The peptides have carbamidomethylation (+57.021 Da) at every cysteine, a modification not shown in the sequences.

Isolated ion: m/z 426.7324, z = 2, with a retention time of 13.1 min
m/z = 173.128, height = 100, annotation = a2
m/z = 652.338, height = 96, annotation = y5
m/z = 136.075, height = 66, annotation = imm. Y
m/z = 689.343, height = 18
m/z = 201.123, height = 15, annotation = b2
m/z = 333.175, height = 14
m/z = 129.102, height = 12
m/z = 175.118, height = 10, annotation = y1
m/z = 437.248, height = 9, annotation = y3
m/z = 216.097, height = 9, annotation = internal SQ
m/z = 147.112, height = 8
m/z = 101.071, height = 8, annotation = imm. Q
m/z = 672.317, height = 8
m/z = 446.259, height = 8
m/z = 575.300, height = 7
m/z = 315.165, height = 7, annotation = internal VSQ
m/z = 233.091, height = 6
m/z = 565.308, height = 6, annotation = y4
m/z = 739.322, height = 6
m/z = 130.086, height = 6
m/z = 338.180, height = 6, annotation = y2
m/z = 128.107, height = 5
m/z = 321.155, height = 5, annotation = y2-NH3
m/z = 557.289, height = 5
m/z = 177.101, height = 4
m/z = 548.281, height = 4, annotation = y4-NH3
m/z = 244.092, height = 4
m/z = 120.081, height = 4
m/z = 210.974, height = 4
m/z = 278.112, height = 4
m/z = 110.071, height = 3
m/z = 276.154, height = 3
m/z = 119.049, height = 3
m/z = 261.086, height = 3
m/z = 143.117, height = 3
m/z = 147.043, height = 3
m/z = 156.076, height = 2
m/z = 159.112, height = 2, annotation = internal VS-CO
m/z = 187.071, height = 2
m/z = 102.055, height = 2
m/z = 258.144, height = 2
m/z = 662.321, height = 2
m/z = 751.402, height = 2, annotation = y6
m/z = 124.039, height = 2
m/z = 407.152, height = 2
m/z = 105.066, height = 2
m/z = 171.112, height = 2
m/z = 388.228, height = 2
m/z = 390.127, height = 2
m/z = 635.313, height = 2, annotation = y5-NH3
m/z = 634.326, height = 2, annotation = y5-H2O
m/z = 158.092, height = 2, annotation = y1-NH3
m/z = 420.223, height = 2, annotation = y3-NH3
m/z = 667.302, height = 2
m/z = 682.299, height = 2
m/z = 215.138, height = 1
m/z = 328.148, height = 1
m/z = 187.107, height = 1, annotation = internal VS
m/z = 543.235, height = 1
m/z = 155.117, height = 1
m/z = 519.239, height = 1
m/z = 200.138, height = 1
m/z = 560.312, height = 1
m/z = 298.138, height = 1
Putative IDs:
* TVSQVYR, 99%
Monoisotopic mass: 851.4501 Da
Mass error: +0.2 ppm
Protein: Myosin-10-like (LOC116307794, A0A6P8J216)
Residues: 640-646
Residues whose order the peaks leave open: none

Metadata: Source organism: Actinia fragacea. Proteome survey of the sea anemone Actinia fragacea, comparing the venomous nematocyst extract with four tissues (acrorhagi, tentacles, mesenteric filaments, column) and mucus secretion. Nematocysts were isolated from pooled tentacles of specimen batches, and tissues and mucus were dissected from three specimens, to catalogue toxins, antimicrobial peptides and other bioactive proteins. The sample: extract: SDT buffer protein extract, trypsin digest. Digestion protease: trypsin. MS/MS acquired on Q Exactive HF.